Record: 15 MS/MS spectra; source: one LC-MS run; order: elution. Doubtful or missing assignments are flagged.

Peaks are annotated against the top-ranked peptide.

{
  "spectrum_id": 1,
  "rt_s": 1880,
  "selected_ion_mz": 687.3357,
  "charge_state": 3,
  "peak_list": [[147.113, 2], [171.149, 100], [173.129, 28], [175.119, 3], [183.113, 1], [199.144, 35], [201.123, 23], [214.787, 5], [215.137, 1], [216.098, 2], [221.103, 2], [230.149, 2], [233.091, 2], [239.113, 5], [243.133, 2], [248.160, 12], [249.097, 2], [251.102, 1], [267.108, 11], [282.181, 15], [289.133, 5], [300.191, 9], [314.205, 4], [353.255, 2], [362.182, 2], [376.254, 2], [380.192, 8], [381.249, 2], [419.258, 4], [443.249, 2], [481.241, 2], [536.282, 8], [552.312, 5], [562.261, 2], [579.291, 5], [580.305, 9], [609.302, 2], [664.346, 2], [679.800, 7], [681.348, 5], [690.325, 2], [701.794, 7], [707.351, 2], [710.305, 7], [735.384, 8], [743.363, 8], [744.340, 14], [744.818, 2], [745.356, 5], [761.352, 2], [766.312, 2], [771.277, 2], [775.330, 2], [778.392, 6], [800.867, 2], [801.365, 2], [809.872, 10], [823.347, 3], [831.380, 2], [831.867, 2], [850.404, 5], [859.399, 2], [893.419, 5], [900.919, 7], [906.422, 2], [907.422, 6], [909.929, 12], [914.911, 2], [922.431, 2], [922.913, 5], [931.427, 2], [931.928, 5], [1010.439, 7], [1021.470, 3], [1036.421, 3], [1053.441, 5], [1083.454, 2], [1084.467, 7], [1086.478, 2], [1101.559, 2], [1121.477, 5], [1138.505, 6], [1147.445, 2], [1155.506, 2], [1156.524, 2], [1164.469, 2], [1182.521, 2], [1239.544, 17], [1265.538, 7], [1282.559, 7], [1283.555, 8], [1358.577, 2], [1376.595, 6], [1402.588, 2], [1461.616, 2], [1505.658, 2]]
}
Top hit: not identified

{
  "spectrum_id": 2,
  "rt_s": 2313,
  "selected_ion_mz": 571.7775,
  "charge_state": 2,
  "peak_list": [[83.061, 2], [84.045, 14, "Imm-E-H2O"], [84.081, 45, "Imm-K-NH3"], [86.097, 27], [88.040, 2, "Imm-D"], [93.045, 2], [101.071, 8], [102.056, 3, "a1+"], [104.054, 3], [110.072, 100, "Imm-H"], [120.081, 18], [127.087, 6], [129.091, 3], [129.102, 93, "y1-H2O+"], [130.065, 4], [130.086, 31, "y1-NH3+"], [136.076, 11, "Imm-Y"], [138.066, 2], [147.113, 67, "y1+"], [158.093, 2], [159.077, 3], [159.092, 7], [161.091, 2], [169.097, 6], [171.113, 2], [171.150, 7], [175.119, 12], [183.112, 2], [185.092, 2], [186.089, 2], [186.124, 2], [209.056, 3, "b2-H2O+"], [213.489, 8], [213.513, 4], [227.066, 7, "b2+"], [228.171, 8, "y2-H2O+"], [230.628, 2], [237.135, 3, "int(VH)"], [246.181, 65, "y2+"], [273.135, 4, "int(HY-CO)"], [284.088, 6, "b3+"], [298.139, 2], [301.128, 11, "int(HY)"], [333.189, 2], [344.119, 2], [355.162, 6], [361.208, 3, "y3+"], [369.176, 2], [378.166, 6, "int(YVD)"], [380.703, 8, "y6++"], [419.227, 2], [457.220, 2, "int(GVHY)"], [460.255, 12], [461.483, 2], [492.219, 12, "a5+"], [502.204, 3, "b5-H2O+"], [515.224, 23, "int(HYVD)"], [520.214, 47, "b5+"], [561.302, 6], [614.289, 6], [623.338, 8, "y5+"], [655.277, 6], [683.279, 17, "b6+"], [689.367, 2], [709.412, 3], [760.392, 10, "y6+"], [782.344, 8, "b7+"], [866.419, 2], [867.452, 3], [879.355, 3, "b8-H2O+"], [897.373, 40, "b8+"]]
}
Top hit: EN[-17.0265]GVHYVDVK
Est. probability: 75%

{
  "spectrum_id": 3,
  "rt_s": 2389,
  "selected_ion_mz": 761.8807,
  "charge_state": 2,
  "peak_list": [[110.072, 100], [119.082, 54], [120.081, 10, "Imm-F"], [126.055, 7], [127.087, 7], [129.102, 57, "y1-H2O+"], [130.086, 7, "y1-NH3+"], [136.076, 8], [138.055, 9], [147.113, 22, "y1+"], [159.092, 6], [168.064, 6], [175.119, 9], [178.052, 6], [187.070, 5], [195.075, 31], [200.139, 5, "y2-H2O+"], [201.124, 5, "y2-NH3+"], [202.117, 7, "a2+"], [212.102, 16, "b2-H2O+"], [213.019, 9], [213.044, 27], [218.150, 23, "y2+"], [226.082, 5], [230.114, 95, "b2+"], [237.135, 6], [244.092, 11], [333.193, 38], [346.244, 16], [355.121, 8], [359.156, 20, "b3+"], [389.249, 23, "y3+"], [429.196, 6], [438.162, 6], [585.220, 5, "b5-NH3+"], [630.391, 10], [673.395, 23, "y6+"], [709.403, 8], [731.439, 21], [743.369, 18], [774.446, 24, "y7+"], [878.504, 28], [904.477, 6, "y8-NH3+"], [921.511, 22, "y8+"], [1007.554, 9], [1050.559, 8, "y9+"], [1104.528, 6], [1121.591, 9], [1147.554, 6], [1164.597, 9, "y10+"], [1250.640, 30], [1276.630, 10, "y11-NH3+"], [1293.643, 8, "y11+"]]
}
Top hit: TQENEFTGNIK[+43.0058]AK
Est. probability: 65%

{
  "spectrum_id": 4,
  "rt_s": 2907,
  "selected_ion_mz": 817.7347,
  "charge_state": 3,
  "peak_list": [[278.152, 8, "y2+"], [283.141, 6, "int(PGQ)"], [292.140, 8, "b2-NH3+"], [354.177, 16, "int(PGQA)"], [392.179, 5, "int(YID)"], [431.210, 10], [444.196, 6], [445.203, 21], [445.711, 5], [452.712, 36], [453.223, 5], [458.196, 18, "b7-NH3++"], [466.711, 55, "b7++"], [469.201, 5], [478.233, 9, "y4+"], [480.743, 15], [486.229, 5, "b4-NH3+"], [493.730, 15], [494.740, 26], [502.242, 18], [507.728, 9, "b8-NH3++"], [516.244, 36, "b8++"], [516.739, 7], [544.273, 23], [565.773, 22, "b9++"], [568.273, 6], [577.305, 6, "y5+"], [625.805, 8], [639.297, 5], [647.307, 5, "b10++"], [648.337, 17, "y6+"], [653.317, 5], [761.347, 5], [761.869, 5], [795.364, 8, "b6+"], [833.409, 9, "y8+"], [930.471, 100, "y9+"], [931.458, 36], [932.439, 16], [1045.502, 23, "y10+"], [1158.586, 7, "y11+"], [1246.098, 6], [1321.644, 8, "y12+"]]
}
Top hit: K[+43.0058]HGHYEHVVYIDPGQAVAEMK
Est. probability: 80%
Also possible: [+43.0058]-KHGHYEHVVYIDPGQAVAEMK - 10%

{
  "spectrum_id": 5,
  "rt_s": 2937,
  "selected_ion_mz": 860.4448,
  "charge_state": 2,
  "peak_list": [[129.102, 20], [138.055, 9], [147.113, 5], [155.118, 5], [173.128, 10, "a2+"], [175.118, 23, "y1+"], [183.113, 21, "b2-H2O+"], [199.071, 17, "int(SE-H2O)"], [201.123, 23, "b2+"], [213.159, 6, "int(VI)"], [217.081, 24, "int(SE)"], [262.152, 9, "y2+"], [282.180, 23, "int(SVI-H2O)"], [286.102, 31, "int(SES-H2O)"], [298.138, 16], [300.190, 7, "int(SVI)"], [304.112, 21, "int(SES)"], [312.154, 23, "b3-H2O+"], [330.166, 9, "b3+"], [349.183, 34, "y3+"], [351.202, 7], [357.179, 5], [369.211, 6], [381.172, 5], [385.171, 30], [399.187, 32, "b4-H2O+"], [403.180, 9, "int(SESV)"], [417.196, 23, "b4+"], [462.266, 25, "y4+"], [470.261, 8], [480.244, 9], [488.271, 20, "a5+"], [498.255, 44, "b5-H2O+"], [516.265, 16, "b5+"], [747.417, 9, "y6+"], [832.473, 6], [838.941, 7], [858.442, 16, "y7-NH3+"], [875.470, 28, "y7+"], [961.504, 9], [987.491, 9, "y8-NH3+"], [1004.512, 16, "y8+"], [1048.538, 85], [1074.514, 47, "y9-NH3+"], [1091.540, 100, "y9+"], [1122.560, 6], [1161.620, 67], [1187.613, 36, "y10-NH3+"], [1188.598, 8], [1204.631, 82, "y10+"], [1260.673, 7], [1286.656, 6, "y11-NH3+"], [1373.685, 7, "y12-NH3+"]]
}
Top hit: LSESVISEQNK[+43.0058]LSSR
Est. probability: 90%

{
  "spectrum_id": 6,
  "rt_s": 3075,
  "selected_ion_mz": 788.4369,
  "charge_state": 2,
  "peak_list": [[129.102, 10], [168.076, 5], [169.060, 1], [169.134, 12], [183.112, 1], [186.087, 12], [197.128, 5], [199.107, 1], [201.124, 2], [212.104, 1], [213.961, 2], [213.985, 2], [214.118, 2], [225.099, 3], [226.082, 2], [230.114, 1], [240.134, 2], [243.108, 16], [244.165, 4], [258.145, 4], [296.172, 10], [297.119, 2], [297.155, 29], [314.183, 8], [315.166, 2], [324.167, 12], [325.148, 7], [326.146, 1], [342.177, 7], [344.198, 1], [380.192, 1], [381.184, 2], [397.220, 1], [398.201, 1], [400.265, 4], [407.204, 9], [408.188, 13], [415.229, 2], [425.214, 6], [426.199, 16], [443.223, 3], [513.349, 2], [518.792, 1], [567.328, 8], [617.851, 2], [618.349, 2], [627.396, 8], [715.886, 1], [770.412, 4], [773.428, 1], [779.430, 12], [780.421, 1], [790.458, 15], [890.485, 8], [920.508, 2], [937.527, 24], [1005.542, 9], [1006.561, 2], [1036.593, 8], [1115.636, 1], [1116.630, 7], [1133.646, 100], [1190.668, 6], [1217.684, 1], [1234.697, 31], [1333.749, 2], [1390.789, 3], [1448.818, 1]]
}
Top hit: unassigned

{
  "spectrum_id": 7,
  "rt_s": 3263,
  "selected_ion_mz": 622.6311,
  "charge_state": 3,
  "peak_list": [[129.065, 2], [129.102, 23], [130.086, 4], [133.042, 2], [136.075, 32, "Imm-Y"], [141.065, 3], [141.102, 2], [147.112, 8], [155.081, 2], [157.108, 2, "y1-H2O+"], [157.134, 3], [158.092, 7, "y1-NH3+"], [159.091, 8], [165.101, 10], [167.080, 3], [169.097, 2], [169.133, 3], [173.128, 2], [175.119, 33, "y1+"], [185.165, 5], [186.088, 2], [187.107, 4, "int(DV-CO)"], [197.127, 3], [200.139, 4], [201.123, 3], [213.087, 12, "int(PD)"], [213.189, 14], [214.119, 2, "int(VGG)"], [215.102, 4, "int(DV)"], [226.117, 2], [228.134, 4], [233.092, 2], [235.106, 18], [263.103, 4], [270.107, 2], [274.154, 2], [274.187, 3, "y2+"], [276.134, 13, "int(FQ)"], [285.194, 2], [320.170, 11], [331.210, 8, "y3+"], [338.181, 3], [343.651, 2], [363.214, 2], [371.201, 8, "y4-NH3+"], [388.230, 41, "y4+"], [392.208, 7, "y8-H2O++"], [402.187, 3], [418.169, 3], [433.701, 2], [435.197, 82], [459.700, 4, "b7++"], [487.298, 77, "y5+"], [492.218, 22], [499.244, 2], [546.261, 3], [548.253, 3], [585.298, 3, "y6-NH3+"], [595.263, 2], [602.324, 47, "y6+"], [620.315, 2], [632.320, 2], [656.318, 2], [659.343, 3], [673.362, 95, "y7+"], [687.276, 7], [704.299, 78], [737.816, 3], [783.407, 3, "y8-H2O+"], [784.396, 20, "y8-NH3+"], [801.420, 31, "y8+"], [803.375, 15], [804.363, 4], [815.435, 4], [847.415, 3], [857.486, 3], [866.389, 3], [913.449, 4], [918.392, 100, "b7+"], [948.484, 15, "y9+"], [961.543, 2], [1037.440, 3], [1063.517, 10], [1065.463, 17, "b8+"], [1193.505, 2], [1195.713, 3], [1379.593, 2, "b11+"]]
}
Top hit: YNRPDVE[+43.9898]FQADVGGVR
Est. probability: 80%

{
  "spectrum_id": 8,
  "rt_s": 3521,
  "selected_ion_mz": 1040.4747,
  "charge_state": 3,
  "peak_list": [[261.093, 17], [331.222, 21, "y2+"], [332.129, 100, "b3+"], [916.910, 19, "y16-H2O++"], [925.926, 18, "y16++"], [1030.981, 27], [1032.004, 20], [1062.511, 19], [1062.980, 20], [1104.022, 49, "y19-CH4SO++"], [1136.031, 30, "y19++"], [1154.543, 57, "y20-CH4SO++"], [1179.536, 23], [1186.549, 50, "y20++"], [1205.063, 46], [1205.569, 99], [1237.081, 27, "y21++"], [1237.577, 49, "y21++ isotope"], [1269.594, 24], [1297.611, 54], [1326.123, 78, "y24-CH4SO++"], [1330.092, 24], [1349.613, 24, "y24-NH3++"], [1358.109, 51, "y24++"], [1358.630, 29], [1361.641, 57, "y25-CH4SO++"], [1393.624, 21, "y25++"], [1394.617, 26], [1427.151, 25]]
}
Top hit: AMEAGGQTTFC[+57.0215]LQM[+15.9949]ENMASQASPSIERR with an M+2 precursor
Est. probability: 50%
Also possible: AMEAGGQTTFC[+57.0215]LQMENM[+15.9949]ASQASPSIERR with an M+2 precursor - 40%

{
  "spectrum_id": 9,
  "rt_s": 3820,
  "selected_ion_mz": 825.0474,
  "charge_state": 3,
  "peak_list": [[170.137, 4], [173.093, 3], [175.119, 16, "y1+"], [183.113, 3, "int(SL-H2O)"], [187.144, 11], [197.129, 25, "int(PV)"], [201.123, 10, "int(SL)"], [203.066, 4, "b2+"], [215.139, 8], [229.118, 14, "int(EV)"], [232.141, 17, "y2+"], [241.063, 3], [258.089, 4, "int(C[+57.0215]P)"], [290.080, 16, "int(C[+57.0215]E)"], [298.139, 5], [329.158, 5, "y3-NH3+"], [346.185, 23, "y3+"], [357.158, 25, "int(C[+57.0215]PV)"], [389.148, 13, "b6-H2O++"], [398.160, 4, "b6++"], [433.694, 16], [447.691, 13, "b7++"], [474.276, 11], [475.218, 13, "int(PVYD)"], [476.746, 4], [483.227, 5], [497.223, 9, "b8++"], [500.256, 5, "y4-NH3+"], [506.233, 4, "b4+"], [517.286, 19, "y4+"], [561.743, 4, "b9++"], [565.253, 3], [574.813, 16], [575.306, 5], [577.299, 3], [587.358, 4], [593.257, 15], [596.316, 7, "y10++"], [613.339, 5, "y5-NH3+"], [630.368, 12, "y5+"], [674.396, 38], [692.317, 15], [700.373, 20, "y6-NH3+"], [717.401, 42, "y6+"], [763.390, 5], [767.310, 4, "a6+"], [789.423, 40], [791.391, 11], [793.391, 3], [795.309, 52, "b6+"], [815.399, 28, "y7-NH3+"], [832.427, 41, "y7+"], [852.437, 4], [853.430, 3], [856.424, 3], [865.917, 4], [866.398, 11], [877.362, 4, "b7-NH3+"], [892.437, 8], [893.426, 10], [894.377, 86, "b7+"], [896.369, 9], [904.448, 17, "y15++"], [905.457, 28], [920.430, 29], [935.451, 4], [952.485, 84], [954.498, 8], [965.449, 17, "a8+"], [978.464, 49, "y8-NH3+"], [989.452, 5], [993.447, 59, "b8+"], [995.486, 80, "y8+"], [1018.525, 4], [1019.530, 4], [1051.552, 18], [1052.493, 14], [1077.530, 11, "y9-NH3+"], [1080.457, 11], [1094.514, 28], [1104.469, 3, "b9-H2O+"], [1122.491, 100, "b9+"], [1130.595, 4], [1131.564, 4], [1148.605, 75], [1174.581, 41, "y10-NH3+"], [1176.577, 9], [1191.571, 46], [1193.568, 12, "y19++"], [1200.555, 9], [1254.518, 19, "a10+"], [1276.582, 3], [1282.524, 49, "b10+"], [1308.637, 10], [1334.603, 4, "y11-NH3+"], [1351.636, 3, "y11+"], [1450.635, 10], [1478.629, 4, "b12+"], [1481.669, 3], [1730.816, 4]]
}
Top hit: SDFRC[+57.0215]EVVEC[+57.0215]PVYDSLK[+43.0058]NGR
Est. probability: 90%

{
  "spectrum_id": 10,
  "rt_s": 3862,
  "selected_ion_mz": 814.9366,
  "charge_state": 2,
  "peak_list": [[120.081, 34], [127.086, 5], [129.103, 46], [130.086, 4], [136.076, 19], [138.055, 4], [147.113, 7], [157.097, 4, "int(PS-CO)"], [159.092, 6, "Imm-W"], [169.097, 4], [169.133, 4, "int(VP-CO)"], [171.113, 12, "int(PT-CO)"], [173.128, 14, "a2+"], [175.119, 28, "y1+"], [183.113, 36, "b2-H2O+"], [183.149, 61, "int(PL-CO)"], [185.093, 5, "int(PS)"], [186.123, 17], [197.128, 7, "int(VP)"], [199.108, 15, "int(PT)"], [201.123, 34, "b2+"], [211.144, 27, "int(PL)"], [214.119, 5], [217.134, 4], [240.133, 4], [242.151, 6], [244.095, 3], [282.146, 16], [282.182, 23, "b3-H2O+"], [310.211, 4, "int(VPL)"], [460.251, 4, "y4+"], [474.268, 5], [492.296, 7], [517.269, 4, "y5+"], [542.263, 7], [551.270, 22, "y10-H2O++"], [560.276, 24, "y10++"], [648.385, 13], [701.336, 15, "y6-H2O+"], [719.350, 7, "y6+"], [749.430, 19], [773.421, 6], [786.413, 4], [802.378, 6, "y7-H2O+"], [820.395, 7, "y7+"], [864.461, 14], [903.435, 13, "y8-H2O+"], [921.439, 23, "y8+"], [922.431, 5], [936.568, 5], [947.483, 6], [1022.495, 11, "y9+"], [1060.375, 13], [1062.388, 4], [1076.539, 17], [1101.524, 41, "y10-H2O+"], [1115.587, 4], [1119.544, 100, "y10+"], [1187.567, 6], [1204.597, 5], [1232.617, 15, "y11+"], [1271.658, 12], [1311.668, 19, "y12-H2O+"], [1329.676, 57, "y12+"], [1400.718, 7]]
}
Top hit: VTVPLPTTTW[+15.9949]GPSTR
Est. probability: 90%

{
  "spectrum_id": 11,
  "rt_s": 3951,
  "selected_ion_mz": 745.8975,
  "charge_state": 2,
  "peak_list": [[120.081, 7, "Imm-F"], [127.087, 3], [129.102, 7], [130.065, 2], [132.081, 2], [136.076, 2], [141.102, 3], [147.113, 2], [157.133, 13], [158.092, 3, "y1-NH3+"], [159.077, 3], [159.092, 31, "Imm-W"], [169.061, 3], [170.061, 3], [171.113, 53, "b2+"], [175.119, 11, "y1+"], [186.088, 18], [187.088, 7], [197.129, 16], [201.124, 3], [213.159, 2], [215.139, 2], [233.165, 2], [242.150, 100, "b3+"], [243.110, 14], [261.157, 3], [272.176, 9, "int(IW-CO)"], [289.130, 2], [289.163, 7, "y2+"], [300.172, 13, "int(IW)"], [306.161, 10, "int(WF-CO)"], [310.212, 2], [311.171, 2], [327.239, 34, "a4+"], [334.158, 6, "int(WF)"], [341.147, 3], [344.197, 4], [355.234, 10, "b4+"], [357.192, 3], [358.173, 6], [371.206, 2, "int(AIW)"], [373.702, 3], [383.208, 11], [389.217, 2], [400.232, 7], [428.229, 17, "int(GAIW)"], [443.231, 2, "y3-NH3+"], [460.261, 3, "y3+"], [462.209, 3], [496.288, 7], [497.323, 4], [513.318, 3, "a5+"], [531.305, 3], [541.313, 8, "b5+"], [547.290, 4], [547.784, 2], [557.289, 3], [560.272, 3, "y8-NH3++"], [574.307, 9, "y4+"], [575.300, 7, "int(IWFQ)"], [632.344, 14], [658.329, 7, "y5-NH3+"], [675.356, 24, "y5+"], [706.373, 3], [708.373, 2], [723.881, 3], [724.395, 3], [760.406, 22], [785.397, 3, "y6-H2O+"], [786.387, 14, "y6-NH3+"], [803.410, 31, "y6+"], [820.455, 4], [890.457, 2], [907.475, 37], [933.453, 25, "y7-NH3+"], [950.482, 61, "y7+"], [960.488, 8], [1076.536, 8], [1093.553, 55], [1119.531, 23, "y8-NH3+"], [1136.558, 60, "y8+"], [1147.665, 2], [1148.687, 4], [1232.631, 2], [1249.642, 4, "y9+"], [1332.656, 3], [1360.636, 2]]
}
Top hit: LGAIWFQTNK[+43.0058]NR
Est. probability: 90%

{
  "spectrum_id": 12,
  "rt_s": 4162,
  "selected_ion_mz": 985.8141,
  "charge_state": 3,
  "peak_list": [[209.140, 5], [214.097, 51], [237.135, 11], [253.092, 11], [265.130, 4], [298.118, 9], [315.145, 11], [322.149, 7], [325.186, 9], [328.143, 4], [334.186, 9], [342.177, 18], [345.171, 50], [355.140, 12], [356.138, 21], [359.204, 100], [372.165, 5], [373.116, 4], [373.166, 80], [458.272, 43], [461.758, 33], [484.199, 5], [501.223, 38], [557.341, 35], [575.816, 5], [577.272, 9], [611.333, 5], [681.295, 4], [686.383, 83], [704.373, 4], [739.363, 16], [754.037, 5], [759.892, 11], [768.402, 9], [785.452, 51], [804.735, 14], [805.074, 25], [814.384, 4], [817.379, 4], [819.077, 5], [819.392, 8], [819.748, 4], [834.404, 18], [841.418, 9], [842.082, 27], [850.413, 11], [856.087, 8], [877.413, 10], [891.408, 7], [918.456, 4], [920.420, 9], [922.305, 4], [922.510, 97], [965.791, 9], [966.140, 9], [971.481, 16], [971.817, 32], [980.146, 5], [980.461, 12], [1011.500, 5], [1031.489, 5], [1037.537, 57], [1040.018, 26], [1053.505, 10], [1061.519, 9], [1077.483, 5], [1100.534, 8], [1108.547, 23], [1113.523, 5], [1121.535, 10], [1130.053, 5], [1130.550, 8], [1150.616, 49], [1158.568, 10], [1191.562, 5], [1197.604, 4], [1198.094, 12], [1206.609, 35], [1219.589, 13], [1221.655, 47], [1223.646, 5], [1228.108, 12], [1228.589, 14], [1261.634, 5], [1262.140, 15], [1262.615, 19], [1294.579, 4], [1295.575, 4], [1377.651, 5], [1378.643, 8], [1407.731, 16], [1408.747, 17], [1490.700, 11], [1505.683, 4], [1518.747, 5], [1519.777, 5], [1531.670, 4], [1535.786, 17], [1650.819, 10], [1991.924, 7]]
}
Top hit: unidentified

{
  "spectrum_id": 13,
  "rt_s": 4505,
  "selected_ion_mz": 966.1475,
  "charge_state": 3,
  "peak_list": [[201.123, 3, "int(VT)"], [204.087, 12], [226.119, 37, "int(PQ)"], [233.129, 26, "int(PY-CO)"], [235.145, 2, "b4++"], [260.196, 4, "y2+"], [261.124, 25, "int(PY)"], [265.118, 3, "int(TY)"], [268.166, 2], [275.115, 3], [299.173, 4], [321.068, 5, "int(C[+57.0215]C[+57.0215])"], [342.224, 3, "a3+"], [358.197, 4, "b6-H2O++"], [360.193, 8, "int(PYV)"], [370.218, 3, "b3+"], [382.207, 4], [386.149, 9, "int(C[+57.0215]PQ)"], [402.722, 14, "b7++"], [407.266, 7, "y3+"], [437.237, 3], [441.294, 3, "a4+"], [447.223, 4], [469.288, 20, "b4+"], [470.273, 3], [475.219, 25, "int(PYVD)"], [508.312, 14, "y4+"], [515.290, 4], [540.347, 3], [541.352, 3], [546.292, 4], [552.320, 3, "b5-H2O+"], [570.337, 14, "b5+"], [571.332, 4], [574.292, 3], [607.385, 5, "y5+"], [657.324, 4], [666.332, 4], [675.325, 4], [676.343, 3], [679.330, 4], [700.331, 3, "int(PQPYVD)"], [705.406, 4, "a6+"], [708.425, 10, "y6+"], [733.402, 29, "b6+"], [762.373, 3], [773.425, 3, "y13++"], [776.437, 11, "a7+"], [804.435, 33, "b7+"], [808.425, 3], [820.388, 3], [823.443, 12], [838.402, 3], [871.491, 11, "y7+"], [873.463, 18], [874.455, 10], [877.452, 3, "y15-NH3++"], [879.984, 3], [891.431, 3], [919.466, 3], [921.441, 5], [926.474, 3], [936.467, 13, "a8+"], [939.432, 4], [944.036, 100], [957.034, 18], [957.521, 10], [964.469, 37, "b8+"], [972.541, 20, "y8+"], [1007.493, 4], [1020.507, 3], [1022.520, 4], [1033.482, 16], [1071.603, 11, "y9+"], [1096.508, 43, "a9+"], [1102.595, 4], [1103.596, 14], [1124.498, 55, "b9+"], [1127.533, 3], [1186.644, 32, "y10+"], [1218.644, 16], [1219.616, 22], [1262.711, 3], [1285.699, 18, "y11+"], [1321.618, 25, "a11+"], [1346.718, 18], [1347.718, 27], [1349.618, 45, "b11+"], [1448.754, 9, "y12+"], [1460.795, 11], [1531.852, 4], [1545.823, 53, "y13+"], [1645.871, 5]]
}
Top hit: RNVVTYAC[+57.0215]C[+57.0215]PQPYVDVTYTVTFIK with an M+2 precursor
Est. probability: 99%

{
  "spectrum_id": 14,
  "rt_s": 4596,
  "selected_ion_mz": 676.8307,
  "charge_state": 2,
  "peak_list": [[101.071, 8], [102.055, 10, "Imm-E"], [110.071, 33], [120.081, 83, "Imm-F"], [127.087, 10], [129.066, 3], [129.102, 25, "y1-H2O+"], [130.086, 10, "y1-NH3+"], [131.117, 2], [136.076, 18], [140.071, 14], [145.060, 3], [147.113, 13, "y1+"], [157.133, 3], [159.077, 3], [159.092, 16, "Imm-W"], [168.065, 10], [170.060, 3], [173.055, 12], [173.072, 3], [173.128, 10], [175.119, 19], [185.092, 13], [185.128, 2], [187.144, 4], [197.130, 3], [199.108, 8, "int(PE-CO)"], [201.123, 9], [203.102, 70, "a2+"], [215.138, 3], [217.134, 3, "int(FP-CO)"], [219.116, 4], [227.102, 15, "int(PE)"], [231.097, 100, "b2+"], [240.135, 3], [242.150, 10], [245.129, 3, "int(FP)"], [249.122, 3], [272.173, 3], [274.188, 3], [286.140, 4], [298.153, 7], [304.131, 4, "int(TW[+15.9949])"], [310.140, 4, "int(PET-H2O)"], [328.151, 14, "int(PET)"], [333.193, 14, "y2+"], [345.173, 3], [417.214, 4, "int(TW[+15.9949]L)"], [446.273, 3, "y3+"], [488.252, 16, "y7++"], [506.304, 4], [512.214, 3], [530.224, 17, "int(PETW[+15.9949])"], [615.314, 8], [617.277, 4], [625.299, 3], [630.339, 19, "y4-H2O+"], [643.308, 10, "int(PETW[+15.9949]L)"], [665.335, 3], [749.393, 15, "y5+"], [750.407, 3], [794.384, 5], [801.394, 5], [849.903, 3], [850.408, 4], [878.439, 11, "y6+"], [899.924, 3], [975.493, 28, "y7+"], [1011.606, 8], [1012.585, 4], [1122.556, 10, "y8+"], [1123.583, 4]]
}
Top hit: TEFPETW[+15.9949]LWK
Est. probability: 75%

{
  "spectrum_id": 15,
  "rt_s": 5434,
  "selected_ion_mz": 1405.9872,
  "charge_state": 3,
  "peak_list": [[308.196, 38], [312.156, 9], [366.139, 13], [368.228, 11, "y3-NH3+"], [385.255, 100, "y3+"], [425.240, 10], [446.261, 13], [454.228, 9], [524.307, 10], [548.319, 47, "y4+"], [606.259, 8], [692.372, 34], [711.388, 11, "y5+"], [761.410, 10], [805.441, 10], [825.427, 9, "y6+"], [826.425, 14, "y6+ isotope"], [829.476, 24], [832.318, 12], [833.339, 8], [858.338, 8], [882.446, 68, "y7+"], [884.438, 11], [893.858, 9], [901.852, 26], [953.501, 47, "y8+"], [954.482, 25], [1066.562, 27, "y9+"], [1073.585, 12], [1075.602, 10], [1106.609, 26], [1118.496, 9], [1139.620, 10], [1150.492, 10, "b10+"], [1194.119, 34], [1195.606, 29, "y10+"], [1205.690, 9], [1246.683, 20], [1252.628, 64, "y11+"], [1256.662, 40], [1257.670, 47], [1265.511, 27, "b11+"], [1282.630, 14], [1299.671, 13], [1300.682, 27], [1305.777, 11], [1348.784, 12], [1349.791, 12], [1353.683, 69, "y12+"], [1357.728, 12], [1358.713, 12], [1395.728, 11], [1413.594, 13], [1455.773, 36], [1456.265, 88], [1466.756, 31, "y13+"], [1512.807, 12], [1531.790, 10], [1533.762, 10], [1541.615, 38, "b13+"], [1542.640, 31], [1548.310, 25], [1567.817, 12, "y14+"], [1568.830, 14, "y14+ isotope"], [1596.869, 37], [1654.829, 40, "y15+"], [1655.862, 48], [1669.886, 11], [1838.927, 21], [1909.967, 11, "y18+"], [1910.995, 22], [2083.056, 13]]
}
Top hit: YPFPPAC[+57.0215]TSEDFENM[+15.9949]EADSVAALSTLTGELAGNYYPLR with an M+3 precursor
Est. probability: 90%

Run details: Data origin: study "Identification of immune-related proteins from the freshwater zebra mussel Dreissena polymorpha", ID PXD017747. The sample derives from Dreissena polymorpha. Proteins were digested with trypsin. Measurements were performed with Q Exactive HF as the instrument.